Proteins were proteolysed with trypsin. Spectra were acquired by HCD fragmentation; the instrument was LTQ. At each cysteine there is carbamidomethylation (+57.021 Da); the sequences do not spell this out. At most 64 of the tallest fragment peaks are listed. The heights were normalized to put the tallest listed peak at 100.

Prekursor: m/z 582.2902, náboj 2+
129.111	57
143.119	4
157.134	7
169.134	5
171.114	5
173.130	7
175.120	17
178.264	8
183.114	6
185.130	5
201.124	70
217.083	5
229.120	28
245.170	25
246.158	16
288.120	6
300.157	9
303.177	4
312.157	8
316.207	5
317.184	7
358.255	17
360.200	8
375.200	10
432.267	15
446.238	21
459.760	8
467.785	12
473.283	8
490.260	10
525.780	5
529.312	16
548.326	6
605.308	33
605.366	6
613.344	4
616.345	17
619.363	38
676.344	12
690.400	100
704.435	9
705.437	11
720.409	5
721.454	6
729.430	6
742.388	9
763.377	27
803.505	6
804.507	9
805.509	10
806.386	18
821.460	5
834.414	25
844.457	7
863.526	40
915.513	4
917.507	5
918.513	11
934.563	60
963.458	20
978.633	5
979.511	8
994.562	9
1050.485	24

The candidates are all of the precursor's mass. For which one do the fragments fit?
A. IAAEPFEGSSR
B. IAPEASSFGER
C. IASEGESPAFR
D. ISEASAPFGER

Choice D (ISEASAPFGER). b and y ions with a match: 3 for A, 3 for B, 4 for C and 8 for D.

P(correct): 99%
Fragment ions: 173.13 a2, 175.12 y1, 183.11 b2-18, 201.12 b2, 288.12 internal-SEA, 312.16 b3-18, 605.31 y5, 676.34 y6, 763.38 y7, 834.41 y8, 963.46 y9, 1050.49 y10